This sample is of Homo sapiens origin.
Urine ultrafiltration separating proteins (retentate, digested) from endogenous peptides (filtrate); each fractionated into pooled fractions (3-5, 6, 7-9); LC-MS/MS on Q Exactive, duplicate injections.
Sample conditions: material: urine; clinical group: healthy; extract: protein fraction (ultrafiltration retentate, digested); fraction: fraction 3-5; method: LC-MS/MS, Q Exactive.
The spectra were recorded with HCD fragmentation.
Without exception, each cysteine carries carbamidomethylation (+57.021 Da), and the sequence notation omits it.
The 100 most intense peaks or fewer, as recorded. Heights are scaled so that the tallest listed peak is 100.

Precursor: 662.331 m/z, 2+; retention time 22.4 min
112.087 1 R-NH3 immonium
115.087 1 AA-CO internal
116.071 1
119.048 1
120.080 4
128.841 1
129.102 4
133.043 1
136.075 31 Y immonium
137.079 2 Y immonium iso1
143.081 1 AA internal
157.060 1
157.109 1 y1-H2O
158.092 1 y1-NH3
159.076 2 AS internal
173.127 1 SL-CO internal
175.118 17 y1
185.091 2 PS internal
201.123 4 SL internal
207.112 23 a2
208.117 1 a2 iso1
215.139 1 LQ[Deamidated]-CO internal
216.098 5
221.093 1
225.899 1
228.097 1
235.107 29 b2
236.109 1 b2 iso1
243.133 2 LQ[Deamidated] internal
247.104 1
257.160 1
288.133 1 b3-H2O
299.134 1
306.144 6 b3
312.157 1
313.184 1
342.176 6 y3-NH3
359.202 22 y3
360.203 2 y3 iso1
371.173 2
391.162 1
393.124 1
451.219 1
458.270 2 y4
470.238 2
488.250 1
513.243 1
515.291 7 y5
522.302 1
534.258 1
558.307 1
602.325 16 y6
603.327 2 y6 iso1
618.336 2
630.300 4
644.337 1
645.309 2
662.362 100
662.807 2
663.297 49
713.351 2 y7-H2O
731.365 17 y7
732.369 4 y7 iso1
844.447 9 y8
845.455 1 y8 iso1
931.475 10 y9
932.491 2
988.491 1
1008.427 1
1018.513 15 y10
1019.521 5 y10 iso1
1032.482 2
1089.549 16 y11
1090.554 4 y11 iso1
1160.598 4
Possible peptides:
* YAASSLQ[Deamidated]SGVPSR - firm
Modifications: deamidation on Q7 | Chemical formula: C56H90N16O21 | Monoisotopic mass: 1322.6466 Da | Intensity explained: 56% | Cleavages seen: 10 of 12 | Observed mass: 1322.647 Da